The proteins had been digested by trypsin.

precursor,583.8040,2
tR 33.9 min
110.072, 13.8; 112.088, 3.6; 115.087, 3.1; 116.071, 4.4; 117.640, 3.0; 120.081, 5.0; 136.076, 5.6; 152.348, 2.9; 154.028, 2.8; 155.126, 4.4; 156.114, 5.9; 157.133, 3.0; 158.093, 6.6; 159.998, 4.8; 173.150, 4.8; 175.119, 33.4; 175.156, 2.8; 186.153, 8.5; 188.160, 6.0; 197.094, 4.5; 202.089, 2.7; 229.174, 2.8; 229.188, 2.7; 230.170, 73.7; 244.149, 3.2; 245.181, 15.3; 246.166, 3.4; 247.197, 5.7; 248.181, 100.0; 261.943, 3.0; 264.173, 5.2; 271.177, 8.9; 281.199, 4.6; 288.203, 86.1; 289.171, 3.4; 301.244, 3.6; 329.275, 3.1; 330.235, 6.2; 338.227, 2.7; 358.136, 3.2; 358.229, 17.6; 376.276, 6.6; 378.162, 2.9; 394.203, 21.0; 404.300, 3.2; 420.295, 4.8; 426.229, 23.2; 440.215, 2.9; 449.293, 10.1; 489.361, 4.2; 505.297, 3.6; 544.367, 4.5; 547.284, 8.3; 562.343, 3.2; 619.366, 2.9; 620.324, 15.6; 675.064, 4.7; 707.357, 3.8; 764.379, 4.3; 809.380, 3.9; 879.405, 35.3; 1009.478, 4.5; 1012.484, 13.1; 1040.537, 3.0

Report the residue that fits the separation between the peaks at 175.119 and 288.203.
Subtraction gives 113.084, which matches the residue mass of leucine or isoleucine (L/I) (113.084).

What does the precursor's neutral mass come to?
1165.593 Da = 2 × (m/z − 1.00728).

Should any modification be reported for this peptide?
Yes. Modification entry: a TMT 6/10/11-plex tag on the N-terminus.

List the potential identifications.
[TMT6plex]-QFDSGDLR - high, 99%

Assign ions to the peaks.
imm. R-NH3 112.088, imm. F 120.081, y1-NH3 158.093, y1 175.119, whole tag 230.170, y2-NH3 271.177, y2 288.203, a1 330.235, b1 358.229, b2 505.297, y5 547.284, b3 620.324, b4 707.357, b5 764.379, y7 809.380, b6 879.405

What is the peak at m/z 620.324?
The annotation at m/z 620.324 is b3, which stands for the first 3 residues (QFD), charge 1+.